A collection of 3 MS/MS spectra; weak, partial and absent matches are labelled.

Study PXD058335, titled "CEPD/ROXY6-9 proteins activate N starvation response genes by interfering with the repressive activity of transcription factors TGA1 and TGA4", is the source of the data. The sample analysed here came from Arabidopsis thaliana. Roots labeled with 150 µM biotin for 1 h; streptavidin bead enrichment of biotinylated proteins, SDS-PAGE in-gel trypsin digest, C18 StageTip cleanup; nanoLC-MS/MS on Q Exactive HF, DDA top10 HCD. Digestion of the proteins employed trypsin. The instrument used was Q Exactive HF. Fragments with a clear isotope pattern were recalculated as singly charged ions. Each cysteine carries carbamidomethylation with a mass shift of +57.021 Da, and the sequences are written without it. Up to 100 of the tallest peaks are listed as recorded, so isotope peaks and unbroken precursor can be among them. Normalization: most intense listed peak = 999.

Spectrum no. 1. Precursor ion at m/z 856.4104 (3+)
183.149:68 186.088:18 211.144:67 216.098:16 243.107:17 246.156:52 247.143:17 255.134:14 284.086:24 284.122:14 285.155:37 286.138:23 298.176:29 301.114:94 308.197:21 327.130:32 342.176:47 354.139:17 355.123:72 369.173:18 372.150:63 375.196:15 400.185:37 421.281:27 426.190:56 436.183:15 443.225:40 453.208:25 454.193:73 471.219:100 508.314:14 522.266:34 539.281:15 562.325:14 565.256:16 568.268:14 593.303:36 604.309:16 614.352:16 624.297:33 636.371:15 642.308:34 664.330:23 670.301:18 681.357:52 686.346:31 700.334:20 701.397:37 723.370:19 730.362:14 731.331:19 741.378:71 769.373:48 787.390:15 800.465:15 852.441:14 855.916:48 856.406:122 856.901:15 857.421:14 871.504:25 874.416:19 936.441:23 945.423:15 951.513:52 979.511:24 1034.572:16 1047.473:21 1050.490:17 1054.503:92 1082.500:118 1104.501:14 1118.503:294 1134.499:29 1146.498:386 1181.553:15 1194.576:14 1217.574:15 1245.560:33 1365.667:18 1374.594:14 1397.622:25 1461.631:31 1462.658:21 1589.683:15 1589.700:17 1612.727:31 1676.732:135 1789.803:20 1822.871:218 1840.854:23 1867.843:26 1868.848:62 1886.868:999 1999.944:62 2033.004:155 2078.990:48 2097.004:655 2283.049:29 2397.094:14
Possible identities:
1. VANGEPLPLSQS(+27.99)EVPM(+15.99)SGHAFEAR (low, 55%)
2. VANGEPLPLSQSEVPM(+15.99)S(+27.99)GHAFEAR (very low, 25%)
Marked peaks (top candidate): 183.149 is PL-CO internal, 186.088 is AN internal, 211.144 is PL internal, 216.098 is SQ internal, 243.107 is ANG internal, 246.156 is y2, 284.122 is GEP internal, 285.155 is b3, 298.176 is PLS internal, 301.114 is NGE internal, 308.197 is PLP internal, 342.176 is b4, 372.150 is ANGE internal, 375.196 is y3, 421.281 is PLPL internal, 443.225 is a5, 453.208 is b5-H2O, 454.193 is b5-NH3, 471.219 is b5, 508.314 is PLPLS internal, 522.266 is y4, 568.268 is b6, 593.303 is y5, 636.371 is PLPLSQ internal, 664.330 is b7-NH3, 670.301 is PLSQS(+27.99)E internal, 681.357 is b7, 730.362 is y6, 769.373 is y7-H2O, 787.390 is y7, 856.406 is prec(3+), 874.416 is y8, 1054.503 is y10-CH4SO, 1118.503 is y10, 1217.574 is y11, 1461.631 is y13, 1589.700 is y14, 1612.727 is y15-CH4SO, 1676.732 is y15, 1789.803 is y16, 1822.871 is y17-CH4SO, 1868.848 is y17-H2O, 1886.868 is y17, 1999.944 is y18, 2033.004 is y19-CH4SO, 2078.990 is y19-H2O, 2097.004 is y19, 2283.049 is y21, 2397.094 is y22

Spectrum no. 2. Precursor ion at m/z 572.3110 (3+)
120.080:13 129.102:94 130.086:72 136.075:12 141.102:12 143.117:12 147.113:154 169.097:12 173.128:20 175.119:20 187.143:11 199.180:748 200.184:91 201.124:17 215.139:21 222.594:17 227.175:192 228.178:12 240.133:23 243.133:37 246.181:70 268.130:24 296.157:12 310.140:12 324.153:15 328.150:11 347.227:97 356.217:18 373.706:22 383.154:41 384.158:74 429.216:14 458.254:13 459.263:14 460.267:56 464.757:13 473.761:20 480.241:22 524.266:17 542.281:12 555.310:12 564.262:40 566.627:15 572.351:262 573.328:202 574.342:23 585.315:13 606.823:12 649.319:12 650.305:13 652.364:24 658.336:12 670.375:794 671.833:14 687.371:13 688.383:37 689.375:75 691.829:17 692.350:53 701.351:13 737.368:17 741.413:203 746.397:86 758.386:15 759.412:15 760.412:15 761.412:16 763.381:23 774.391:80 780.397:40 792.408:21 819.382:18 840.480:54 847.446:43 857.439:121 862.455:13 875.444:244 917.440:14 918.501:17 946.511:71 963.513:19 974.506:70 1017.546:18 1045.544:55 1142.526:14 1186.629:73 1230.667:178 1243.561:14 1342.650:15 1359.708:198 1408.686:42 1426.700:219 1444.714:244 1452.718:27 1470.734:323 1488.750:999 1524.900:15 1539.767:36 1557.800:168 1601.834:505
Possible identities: unknown

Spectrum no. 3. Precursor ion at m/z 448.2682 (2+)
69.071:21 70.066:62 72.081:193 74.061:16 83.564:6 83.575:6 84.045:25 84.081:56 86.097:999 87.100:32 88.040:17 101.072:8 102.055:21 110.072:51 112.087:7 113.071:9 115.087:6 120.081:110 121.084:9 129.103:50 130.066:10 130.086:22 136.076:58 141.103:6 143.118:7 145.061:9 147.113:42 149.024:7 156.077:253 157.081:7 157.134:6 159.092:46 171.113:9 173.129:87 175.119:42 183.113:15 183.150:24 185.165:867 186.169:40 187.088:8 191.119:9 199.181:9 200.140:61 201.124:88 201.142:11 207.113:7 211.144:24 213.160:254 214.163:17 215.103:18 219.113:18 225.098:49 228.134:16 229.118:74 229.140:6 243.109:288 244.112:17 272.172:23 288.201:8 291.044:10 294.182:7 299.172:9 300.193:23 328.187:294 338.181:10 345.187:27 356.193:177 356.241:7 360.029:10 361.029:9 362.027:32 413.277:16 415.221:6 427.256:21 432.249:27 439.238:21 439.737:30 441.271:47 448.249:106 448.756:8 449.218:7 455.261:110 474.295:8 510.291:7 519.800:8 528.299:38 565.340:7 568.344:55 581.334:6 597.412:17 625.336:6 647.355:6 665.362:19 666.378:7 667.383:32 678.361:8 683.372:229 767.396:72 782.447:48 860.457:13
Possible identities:
1. IVDIVLSH (high, 90%)
Elemental formula: C41H70N10O12 | Precursor mass error: +4.9 ppm | Bonds covered: 7 of 7 | Peptide ends: one end was not made by the enzyme | Stretches of unproven order: none
Marked peaks: 72.081 is Imm-V, 86.097 is Imm-L/I, 87.100 is Imm-L/I iso1, 88.040 is Imm-D, 110.072 is Imm-H, 156.077 is y1, 157.081 is y1 iso1, 173.129 is LS-CO internal, 183.113 is LS-H2O internal, 185.165 is a2, 186.169 is a2 iso1, 201.124 is LS internal, 213.160 is b2, 214.163 is b2 iso1, 215.103 is VD internal, 225.098 is y2-H2O, 228.134 is y4(2+), 229.118 is DI internal, 243.109 is y2, 244.112 is y2 iso1, 300.193 is a3, 328.187 is b3, 338.181 is y3-H2O, 356.193 is y3, 413.277 is a4, 427.256 is VDIV internal, 441.271 is b4, 455.261 is y4, 568.344 is y5, 665.362 is y6-H2O, 683.372 is y6, 782.447 is y7